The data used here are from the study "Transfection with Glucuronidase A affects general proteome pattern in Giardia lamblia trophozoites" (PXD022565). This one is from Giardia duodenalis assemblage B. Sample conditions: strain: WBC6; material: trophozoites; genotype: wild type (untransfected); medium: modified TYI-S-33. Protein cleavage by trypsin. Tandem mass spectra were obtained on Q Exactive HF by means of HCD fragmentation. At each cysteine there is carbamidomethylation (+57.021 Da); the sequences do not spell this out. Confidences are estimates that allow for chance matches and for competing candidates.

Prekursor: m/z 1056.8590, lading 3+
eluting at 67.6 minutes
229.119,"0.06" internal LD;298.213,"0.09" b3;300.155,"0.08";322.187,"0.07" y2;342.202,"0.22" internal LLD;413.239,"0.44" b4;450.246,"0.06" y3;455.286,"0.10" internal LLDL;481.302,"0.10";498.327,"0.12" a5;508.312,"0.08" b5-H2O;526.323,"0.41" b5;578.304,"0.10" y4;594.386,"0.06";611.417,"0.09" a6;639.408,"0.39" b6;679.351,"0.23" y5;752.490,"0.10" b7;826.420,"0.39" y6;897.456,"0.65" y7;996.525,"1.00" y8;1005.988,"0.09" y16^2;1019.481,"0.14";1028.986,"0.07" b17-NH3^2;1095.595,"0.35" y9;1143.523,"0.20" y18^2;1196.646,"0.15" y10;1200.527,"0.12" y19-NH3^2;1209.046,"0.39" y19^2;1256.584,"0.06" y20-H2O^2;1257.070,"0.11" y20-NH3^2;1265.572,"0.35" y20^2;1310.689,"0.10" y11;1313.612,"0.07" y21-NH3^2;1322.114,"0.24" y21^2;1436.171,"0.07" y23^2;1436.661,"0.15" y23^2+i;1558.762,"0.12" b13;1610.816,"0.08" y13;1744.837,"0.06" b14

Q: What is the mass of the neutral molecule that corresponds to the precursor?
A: The calculation (m/z − 1.00728) × 3 returns 3167.555 Da.

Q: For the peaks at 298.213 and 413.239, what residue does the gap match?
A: Gap 115.026: aspartate (D), residue mass 115.027.

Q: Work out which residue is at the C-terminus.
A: R, that is, arginine.

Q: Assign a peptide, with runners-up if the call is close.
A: ALLDLLIMCDREDWNNTVVAFTQQFR
Confidence in the match: secure